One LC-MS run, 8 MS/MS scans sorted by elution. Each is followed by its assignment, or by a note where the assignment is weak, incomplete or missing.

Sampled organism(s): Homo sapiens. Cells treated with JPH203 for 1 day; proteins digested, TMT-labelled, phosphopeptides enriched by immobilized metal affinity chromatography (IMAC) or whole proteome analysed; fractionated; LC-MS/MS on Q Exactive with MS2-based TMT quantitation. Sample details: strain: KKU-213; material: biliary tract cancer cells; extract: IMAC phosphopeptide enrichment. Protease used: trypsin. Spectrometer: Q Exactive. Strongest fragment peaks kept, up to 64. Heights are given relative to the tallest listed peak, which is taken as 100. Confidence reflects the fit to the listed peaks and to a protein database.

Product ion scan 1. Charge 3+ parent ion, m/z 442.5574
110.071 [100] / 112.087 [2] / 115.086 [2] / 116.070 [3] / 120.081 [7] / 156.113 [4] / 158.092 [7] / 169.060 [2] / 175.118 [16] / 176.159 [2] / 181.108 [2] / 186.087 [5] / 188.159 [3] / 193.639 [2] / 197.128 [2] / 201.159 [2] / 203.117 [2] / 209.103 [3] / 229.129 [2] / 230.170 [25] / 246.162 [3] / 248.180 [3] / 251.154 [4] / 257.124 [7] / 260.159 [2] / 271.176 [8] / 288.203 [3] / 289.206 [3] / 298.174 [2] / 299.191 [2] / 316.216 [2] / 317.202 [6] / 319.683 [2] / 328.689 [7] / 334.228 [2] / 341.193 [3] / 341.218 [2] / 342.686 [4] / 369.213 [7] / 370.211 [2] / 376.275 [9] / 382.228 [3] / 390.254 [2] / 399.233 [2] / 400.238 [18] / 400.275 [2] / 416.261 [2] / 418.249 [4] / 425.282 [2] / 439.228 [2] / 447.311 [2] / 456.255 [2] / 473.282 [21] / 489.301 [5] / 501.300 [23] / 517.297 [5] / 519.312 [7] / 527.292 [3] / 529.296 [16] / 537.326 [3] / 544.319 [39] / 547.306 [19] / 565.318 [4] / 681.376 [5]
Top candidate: [TMT6plex]-ST[Phospho]FHAGQLR, very likely, 90% / [TMT6plex]-S[Phospho]TFHAGQLR, long shot, 10%
Peak identities for the leading candidate:
110.071,H immonium
112.087,R-NH3 immonium
120.081,F immonium
158.092,y1-NH3
175.118,y1
181.108,internal HA-CO
186.087,internal GQ
209.103,internal HA
230.170,cleaved tag
257.124,internal AGQ
271.176,y2-NH3
288.203,y2
289.206,a1
317.202,b1
341.193,y6(2+)
342.686,b4-H3PO4(2+)
399.233,y3-NH3
400.238,b2-H3PO4
416.261,y3
456.255,y4-NH3
473.282,y4
527.292,y5-NH3
544.319,y5
547.306,b3-H3PO4
681.376,y6

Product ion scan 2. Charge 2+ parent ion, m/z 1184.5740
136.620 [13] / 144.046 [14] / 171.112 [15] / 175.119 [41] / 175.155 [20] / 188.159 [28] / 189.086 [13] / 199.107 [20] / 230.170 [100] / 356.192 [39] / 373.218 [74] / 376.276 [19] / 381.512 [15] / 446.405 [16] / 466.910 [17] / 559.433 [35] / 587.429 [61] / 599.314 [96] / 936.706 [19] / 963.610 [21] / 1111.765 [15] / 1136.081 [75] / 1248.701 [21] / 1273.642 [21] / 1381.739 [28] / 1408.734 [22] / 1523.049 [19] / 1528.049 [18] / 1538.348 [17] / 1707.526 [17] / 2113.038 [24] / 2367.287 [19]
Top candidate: [TMT6plex]-K[TMT6plex]FQEQEC[Carbamidomethyl]PPS[Phospho]PEPTR, very likely, 90%
Peak identities:
171.112,internal PT-CO
175.119,y1
199.107,internal PT
230.170,cleaved tag
356.192,y3-NH3
373.218,y3
559.433,a1
587.429,b1
599.314,y5
1248.701,b6
1408.734,b7

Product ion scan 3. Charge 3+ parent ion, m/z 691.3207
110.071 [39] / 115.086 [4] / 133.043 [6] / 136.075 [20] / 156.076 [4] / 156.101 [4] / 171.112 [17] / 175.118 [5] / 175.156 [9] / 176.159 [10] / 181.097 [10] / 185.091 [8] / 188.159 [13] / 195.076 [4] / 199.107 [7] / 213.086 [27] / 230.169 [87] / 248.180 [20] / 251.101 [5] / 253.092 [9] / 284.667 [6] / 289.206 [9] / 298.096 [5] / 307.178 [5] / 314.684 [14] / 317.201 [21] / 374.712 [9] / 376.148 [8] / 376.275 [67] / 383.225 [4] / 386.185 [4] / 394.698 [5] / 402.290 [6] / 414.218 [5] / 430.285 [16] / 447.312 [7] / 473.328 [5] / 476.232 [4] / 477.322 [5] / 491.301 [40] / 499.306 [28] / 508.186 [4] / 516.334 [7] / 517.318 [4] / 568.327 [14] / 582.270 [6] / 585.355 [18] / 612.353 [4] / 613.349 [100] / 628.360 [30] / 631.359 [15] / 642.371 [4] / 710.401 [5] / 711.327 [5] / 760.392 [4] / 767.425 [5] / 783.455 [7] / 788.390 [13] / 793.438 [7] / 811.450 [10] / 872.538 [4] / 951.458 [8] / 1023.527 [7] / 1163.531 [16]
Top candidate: [TMT6plex]-SLS[Phospho]NPTPDYC[Carbamidomethyl]HDK[TMT6plex], toss-up, 55% / [TMT6plex]-SLSNPT[Phospho]PDYC[Carbamidomethyl]HDK[TMT6plex], toss-up, 45%
Peak identities for the leading candidate:
110.071,H immonium
133.043,C(cam) immonium
136.075,Y immonium
171.112,internal PT-CO
181.097,internal PT-H2O
185.091,internal PD-CO
199.107,internal PT
213.086,internal PD
230.169,cleaved tag
253.092,internal HD
289.206,a1
298.096,internal C[Carbamidomethyl]H
314.684,y3(2+)
317.201,b1
376.148,internal PDY
376.275,y1
386.185,y4-NH3(2+)
394.698,y4(2+)
402.290,a2
430.285,b2
476.232,y5(2+)
491.301,y2
499.306,b3-H3PO4
582.270,y7(2+)
613.349,b4-H3PO4
628.360,y3
710.401,b5-H3PO4
711.327,b4
788.390,y4
811.450,b6-H3PO4
951.458,y5
1023.527,b8-H3PO4
1163.531,y7

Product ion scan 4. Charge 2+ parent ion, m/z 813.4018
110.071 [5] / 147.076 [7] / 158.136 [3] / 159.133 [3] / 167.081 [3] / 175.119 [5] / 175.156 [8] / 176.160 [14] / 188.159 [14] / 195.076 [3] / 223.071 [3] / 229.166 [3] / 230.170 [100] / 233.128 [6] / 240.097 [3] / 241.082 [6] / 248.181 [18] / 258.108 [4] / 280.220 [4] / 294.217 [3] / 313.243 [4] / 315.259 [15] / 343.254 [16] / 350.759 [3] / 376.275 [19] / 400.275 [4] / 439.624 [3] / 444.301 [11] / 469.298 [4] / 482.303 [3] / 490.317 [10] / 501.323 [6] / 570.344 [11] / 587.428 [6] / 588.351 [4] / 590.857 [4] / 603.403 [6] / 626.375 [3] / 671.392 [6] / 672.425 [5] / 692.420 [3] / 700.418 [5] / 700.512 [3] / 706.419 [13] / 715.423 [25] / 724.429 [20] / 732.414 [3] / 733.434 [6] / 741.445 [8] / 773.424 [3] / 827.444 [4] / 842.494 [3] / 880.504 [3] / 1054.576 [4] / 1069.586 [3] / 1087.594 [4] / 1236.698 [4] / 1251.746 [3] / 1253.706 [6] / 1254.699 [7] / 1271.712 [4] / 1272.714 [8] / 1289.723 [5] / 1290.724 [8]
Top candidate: [TMT6plex]-LTGST[Phospho]SS[Phospho]LNK[TMT6plex], toss-up, 40% / [TMT6plex]-LTGSTS[Phospho]S[Phospho]LNK[TMT6plex], long shot, 35% / [TMT6plex]-LTGS[Phospho]TSS[Phospho]LNK[TMT6plex], long shot, 15% / [TMT6plex]-LTGST[Phospho]S[Phospho]SLNK[TMT6plex], long shot, 5%
Peak identities for the leading candidate:
230.170,cleaved tag
315.259,a1
343.254,b1
376.275,y1
444.301,b2
490.317,y2
501.323,b3
570.344,b4-H2O
588.351,b4
603.403,y3
671.392,b5-H3PO4
672.425,y4-H3PO4

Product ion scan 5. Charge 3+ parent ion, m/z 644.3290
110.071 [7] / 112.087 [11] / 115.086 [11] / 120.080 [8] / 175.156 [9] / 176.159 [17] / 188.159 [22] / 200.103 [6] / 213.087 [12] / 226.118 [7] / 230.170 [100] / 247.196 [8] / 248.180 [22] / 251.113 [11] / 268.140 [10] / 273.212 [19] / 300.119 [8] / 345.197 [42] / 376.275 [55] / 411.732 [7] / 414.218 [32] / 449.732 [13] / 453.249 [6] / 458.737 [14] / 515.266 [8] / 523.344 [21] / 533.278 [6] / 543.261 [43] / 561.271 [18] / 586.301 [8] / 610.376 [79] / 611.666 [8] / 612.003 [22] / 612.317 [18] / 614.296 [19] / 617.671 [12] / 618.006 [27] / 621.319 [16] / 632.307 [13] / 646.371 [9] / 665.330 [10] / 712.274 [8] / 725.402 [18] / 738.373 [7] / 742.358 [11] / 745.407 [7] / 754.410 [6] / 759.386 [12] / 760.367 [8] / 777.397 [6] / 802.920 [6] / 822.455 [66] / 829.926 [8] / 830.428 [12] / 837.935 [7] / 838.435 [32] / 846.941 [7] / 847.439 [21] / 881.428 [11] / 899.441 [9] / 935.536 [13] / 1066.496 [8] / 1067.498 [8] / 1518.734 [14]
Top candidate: [TMT6plex]-DS[Phospho]EAQRLPDSFK[TMT6plex], near certain, 99%
Peak identities:
112.087,R-NH3 immonium
120.080,F immonium
200.103,internal AQ
213.087,internal PD
230.170,cleaved tag
300.119,internal PDS
345.197,b1
376.275,y1
411.732,y5(2+)
414.218,b2-H3PO4
449.732,b6-H3PO4(2+)
523.344,y2
543.261,b3-H3PO4
610.376,y3
611.666,parent-H3PO4(3+)
612.317,b9-H3PO4(2+)
614.296,b4-H3PO4
712.274,b4
725.402,y4
742.358,b5-H3PO4
822.455,y5
935.536,y6

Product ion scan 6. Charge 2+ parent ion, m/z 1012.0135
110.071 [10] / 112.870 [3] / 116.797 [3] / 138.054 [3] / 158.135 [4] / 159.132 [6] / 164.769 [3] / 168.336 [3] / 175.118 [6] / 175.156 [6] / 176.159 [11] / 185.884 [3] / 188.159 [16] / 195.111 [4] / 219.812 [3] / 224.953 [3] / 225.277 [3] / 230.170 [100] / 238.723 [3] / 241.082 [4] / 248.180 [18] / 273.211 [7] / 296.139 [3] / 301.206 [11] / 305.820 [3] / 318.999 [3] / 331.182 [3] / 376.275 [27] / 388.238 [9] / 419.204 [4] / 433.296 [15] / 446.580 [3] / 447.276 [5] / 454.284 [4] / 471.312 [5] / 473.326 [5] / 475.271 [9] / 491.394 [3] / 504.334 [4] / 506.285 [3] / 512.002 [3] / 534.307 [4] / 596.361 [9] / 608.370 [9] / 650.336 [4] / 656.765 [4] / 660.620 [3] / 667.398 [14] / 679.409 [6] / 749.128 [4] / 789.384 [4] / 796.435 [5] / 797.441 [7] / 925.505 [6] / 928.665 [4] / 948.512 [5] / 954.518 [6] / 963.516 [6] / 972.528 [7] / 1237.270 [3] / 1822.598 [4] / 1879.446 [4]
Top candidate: [TMT6plex]-ASSS[Phospho]SGTIVQEAYGK[TMT6plex], toss-up, 40% / [TMT6plex]-ASSSSGT[Phospho]IVQEAYGK[TMT6plex], long shot, 30% / [TMT6plex]-ASSSS[Phospho]GTIVQEAYGK[TMT6plex], long shot, 25%
Peak identities for the leading candidate:
230.170,cleaved tag
273.211,a1
301.206,b1
376.275,y1
388.238,b2
433.296,y2
447.276,a3
475.271,b3
596.361,y3
667.398,y4
796.435,y5

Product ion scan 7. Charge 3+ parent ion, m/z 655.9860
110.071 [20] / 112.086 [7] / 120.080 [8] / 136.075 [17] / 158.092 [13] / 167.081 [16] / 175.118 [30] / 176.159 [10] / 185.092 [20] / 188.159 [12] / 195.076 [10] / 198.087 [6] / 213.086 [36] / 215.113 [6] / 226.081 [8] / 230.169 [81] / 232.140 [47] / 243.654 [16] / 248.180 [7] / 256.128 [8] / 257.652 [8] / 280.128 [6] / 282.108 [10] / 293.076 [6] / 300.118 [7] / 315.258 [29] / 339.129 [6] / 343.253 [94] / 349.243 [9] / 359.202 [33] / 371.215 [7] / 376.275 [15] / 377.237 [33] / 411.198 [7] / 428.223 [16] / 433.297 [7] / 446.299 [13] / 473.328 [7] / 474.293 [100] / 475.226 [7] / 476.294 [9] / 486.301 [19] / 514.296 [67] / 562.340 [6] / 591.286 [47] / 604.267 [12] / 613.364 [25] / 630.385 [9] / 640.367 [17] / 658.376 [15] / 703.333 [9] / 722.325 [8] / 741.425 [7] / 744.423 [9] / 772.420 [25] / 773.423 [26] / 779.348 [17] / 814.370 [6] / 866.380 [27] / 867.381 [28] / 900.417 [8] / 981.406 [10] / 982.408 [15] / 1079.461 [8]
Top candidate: [TMT6plex]-FHVQNLS[Phospho]QVEQDGR, near certain, 99%
Peak identities:
110.071,H immonium
112.086,R-NH3 immonium
120.080,F immonium
158.092,y1-NH3
175.118,y1
215.113,y2-NH3
230.169,cleaved tag
232.140,y2
257.652,b2(2+)
349.243,a1
371.215,b4(2+)
377.237,b1
475.226,y4
486.301,a2
514.296,b2
604.267,y5
613.364,b3
703.333,y6
741.425,b4
814.370,y7-NH3
900.417,y8-H3PO4

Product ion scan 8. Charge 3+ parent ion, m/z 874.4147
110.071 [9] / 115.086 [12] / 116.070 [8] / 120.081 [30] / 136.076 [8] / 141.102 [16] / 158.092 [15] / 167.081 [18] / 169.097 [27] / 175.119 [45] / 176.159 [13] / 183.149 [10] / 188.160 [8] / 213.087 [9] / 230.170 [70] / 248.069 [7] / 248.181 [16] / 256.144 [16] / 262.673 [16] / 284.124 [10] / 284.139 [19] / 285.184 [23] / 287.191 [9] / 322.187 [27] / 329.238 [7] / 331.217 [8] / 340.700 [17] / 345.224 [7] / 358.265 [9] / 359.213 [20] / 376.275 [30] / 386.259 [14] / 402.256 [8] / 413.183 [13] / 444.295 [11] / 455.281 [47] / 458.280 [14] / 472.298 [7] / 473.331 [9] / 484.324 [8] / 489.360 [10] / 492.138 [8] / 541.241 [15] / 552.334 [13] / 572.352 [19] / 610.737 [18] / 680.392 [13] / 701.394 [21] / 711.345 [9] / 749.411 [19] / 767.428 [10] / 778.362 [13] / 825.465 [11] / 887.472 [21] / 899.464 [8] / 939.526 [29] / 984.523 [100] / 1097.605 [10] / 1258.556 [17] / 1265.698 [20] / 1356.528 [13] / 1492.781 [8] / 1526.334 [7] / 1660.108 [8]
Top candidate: [TMT6plex]-GVS[Phospho]PQSC[Carbamidomethyl]SEDPALPWEQVAVR, near certain, 99%
Peak identities:
158.092,y1-NH3
175.119,y1
230.170,cleaved tag
284.124,internal DPA
287.191,b1
345.224,y3
358.265,a2
386.259,b2
413.183,internal PWE
444.295,y4
455.281,b3-H3PO4
492.138,internal C[Carbamidomethyl]SED
541.241,internal PWEQ
552.334,b4-H3PO4
572.352,y5
680.392,b5-H3PO4
701.394,y6
711.345,internal PWEQVA
767.428,b6-H3PO4
778.362,b5
887.472,y7
984.523,y8
1097.605,y9
1258.556,b10-H3PO4
1265.698,y11
1356.528,b10